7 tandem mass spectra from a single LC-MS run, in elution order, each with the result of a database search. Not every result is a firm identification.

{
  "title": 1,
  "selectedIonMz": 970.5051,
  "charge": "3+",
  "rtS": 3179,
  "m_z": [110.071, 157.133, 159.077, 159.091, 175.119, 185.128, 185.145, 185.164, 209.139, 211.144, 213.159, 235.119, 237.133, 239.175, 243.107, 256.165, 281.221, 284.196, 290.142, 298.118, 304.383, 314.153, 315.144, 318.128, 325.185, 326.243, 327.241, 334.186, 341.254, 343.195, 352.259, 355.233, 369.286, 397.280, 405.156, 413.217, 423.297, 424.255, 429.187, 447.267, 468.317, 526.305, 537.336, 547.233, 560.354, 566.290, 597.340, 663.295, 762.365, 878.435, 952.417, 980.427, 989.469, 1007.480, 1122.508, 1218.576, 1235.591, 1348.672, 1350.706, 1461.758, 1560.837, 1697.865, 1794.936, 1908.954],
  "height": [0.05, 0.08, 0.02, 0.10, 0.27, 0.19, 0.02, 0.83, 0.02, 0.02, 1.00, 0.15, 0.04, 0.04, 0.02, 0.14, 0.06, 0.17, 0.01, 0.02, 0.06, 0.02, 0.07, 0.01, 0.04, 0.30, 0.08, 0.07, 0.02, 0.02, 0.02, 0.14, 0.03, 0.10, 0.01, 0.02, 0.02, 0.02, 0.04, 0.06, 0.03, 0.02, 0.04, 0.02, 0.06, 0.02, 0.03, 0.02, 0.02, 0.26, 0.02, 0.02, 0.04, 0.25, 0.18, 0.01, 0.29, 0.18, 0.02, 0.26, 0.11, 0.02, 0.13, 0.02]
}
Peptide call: IVLAASMWQNPHVLILDEPTNYLDR selected as M+1
Certainty: 95%
Next best: none found
Modified residues: none
Matched intensity: 90%
Ion assignments: 213.159 -> b2, 185.164 -> a2, 326.243 -> b3, 1235.591 -> y10, 175.119 -> y1, 878.435 -> y7, 1461.758 -> y12, 1007.480 -> y8, 185.128 -> internal LA, 1348.672 -> b12, 1122.508 -> y9, 284.196 -> internal VLA, 235.119 -> internal PH, 256.165 -> internal LAA, 355.233 -> internal VLAA, 1794.936 -> y15, 1560.837 -> b14, 159.091 -> Imm-W, 397.280 -> b4, 157.133 -> internal LA-28, 315.144 -> internal WQ, 334.186 -> internal PHV, 560.354 -> internal PHVLI, 110.071 -> Imm-H, 237.133 -> internal HV, 537.336 -> b6-18, 989.469 -> y8-18, 429.187 -> internal WQN, 369.286 -> a4, 468.317 -> b5, 343.195 -> internal LAAS, 1908.954 -> y16, 159.077 -> internal AS, 209.139 -> internal HV-28, 566.290 -> y4, 243.107 -> internal QN, 1697.865 -> y14, 290.142 -> y2, 405.156 -> internal SMW, 1218.576 -> y10-17, 318.128 -> internal MW

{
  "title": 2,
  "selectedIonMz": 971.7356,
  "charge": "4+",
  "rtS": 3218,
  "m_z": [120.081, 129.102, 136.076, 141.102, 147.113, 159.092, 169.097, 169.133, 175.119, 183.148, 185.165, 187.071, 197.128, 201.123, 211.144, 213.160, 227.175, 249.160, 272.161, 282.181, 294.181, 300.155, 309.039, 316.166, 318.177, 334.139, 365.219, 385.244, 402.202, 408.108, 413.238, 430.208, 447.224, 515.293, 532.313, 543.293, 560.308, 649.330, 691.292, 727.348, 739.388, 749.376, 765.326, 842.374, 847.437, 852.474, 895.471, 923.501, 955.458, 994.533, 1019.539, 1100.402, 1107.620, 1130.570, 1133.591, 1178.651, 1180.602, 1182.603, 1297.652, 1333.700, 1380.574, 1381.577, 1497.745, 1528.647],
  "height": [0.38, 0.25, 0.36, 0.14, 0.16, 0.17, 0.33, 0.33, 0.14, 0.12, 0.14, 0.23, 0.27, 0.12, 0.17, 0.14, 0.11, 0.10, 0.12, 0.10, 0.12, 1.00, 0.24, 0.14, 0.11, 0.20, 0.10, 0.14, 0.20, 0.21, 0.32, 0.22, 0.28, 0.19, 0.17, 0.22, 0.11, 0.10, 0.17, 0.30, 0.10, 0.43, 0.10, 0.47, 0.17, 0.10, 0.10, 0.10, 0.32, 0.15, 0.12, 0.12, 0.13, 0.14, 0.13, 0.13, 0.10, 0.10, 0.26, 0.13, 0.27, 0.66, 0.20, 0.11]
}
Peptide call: VPLYEHIAALAGNSSEEMYLPVPAFNIIN[Deamidated]GGSHAGNK selected as M+2
Certainty: 90%
Next best: none found
Modified residues: deamidation on N29
Matched intensity: 39%
Ion assignments: 842.374 -> y9, 749.376 -> y15^2, 120.081 -> Imm-F, 136.076 -> Imm-Y, 169.133 -> a2, 955.458 -> y10, 727.348 -> y8, 197.128 -> b2, 129.102 -> y1-18, 543.293 -> internal PAFNI, 430.208 -> internal PAFN, 1497.745 -> y15, 847.437 -> y17^2, 147.113 -> y1, 994.533 -> b9, 316.166 -> internal PAF, 1107.620 -> b10, 1178.651 -> b11, 294.181 -> internal PVP, 318.177 -> y3, 923.501 -> b8, 365.219 -> internal PVPA, 895.471 -> y18-17^2

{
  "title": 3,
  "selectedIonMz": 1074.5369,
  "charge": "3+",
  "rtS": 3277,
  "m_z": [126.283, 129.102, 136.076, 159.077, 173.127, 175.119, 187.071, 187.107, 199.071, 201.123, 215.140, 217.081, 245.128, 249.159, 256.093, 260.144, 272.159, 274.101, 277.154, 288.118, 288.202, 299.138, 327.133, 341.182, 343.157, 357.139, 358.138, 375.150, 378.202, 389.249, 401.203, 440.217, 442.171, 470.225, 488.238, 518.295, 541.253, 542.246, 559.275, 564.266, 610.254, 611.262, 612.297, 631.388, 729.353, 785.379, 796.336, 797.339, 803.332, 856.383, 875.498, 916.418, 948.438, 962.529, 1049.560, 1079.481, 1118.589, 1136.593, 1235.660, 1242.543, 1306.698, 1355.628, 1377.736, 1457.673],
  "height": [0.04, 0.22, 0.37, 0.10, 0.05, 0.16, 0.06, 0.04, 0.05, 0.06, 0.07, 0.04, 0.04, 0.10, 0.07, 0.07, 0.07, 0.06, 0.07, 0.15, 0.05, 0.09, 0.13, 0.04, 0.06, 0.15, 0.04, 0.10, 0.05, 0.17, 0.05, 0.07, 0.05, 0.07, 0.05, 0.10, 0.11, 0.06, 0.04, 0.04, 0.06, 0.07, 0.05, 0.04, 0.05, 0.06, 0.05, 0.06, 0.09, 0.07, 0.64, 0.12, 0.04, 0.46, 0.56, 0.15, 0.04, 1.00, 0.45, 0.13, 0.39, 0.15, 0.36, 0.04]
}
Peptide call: MKEGQNDIYYITGESIAAVSSSPFLETLR selected as M+2
Certainty: 99%
Next best: none found
Modified residues: none
Matched intensity: 83%
Ion assignments: 1136.593 -> y10, 875.498 -> y7, 1049.560 -> y9, 962.529 -> y8, 1235.660 -> y11, 1306.698 -> y12, 136.076 -> Imm-Y, 1377.736 -> y13, 389.249 -> y3, 175.119 -> y1, 1355.628 -> b11, 1079.481 -> b9, 288.118 -> internal TGE, 327.133 -> internal YY, 1242.543 -> b10, 916.418 -> b8, 159.077 -> internal TG, 249.159 -> internal IY-28, 375.150 -> internal TGES, 518.295 -> y4, 803.332 -> b7, 299.138 -> internal YY-28, 260.144 -> b2, 856.383 -> b15-18^2, 256.093 -> internal GES-18, 277.154 -> internal IY, 440.217 -> internal IYY, 215.140 -> internal IT, 272.159 -> internal ITG, 201.123 -> internal SI, 274.101 -> internal GES, 187.071 -> internal EG, 288.202 -> y2, 378.202 -> internal YIT, 173.127 -> internal SI-28, 199.071 -> internal ES-18, 401.203 -> internal ITGE, 217.081 -> internal ES, 245.128 -> internal PF, 948.438 -> b17-18^2, 187.107 -> internal VS, 1118.589 -> y10-18

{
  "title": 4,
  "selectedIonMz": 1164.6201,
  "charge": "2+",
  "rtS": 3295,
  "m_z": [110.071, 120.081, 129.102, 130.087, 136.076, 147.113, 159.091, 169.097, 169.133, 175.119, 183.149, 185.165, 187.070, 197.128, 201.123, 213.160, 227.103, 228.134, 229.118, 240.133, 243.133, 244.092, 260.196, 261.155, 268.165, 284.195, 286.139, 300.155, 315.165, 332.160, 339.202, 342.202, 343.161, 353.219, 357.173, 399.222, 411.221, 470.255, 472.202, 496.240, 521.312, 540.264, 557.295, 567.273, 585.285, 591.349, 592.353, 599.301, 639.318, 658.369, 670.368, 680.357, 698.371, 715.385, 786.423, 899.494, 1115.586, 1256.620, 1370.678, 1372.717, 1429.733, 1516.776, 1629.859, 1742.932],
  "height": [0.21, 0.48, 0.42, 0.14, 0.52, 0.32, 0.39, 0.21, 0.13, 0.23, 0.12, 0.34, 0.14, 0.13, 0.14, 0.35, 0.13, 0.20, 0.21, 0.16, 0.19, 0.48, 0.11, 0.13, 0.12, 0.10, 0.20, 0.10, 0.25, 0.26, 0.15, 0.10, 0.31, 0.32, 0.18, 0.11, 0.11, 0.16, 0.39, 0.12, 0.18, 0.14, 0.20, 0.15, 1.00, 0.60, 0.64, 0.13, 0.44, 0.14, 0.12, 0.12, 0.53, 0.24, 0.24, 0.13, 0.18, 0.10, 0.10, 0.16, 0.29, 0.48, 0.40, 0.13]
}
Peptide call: DAGVELIISGGSISEIAGHFLNK selected as M+1
Certainty: 99%
Next best: none found
Modified residues: none
Matched intensity: 58%
Ion assignments: 585.285 -> b6, 698.371 -> b7, 120.081 -> Imm-F, 1516.776 -> y15, 244.092 -> b3, 129.102 -> y1-18, 1629.859 -> y16, 472.202 -> b5, 147.113 -> y1, 343.161 -> b4, 1429.733 -> y14, 315.165 -> a4, 715.385 -> y6, 786.423 -> y7, 229.118 -> internal VE, 110.071 -> Imm-H, 286.139 -> internal GVE, 228.134 -> internal LN, 557.295 -> a6, 243.133 -> internal EL, 1115.586 -> y10, 357.173 -> internal AGVE, 521.312 -> y4, 1372.717 -> y13, 567.273 -> b6-18, 201.123 -> internal IS, 130.087 -> y1-17, 658.369 -> y5, 187.070 -> b2, 1742.932 -> y17, 261.155 -> y2, 899.494 -> y8, 680.357 -> b7-18, 399.222 -> internal GVEL, 342.202 -> internal VEL

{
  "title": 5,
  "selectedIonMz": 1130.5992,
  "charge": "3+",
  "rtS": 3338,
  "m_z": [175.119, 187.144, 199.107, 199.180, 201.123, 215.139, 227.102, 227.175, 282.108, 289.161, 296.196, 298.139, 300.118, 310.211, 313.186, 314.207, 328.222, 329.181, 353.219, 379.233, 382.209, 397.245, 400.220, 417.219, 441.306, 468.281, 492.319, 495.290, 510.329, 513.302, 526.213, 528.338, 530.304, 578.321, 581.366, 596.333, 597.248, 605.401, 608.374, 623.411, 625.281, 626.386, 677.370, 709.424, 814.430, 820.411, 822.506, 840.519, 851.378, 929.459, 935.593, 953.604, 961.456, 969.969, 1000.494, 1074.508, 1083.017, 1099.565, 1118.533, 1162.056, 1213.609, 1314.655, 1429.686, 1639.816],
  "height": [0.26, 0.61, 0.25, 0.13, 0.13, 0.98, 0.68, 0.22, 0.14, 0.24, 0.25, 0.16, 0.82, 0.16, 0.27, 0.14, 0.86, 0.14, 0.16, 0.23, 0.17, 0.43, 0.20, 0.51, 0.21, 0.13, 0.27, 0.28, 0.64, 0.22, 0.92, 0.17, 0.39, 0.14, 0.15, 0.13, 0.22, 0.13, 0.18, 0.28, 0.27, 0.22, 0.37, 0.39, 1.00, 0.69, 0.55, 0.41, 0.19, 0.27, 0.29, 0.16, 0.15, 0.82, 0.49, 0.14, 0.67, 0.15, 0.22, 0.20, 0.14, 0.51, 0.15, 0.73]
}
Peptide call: unidentified

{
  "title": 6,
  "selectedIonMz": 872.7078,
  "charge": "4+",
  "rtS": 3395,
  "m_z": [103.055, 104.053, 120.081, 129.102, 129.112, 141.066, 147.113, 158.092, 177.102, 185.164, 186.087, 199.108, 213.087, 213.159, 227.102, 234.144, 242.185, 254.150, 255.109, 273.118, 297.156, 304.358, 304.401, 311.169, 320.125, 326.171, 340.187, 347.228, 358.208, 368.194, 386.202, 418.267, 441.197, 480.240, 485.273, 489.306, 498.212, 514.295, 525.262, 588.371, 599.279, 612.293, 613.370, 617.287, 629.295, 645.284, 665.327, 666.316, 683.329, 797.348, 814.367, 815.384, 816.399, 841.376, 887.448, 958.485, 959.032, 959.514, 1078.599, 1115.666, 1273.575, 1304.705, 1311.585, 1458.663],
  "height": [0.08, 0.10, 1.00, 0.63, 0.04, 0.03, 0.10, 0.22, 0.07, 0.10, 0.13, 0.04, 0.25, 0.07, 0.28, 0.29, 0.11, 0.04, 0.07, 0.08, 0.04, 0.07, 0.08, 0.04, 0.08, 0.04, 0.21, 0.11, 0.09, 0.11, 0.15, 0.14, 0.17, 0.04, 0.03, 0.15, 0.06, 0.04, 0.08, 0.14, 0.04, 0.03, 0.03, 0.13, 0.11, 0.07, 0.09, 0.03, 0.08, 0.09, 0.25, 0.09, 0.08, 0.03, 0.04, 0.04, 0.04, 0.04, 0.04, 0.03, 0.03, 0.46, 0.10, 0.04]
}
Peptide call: NAPELSAMPDIDGFLVGGASLKPEFVEIVAAISK selected as M+2
Certainty: 90%
Next best: none found
Modified residues: none
Matched intensity: 71%
Ion assignments: 120.081 -> Imm-F, 129.102 -> y1-18, 234.144 -> y2, 227.102 -> internal PE, 213.087 -> internal PD, 814.367 -> b8, 158.092 -> a2, 340.187 -> internal PEL, 441.197 -> internal PDID, 489.306 -> y5, 418.267 -> y4, 588.371 -> y6, 186.087 -> b2, 242.185 -> internal LK, 629.295 -> internal PELSAM, 347.228 -> y3, 104.053 -> Imm-M, 185.164 -> internal LV-28, 1311.585 -> b13, 147.113 -> y1, 665.327 -> b7-18, 797.348 -> b8-17, 273.118 -> internal GGAS, 683.329 -> b7, 525.262 -> b5, 320.125 -> internal DGF, 213.159 -> internal LV, 645.284 -> internal PDIDGF, 199.108 -> internal PE-28, 326.171 -> internal PDI, 1458.663 -> b14, 612.293 -> b6, 666.316 -> b7-17

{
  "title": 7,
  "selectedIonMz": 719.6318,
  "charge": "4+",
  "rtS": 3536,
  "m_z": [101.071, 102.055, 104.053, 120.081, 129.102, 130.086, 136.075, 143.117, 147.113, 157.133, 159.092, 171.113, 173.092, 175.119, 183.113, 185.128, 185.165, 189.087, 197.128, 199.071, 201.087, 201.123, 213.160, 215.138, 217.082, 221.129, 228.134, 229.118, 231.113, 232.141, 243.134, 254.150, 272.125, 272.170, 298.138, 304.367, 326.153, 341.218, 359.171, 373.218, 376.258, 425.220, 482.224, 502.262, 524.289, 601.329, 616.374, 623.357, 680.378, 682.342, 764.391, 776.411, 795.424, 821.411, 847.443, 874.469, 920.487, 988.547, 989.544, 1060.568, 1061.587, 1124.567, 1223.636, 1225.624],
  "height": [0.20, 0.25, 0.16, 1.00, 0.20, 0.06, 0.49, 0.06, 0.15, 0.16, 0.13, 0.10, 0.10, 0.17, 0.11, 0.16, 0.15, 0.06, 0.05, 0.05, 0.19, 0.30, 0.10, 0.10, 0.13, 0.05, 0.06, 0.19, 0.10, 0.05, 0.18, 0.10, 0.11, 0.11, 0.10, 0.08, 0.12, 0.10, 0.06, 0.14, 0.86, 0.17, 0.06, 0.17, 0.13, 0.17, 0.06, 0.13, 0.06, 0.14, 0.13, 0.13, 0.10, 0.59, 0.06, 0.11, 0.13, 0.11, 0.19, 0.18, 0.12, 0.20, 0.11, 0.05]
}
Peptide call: EVAEAVTILEAPPMVVVGFVGYVETPR selected as M+3
Certainty: 90%
Next best: none found
Modified residues: none
Matched intensity: 60%
Ion assignments: 120.081 -> Imm-F, 821.411 -> y7, 136.075 -> Imm-Y, 201.123 -> a2, 102.055 -> a1, 1124.567 -> y10, 229.118 -> b2, 201.087 -> internal AE, 243.134 -> internal LE, 425.220 -> internal PPMV, 175.119 -> y1, 601.329 -> y5, 502.262 -> y4, 104.053 -> Imm-M, 373.218 -> y3, 682.342 -> b7-18, 920.487 -> y8, 764.391 -> y6, 524.289 -> internal PPMVV, 623.357 -> internal PPMVVV, 326.153 -> internal PPM, 1223.636 -> b12, 272.170 -> y2, 272.125 -> internal AEA, 795.424 -> b8-18, 215.138 -> internal TI, 171.113 -> internal VA, 231.113 -> internal MV, 298.138 -> internal EAP, 173.092 -> internal AE-28, 143.117 -> internal VA-28, 482.224 -> b5-18, 197.128 -> internal TI-18

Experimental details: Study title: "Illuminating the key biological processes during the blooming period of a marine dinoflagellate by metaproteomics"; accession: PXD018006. The sample was prepared from Prorocentrum donghaiense. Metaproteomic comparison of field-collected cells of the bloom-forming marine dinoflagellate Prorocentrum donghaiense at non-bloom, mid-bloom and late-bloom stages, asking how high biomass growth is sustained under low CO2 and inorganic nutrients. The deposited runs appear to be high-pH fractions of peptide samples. Digestion protease: trypsin. Acquisition: HCD on Q Exactive HF.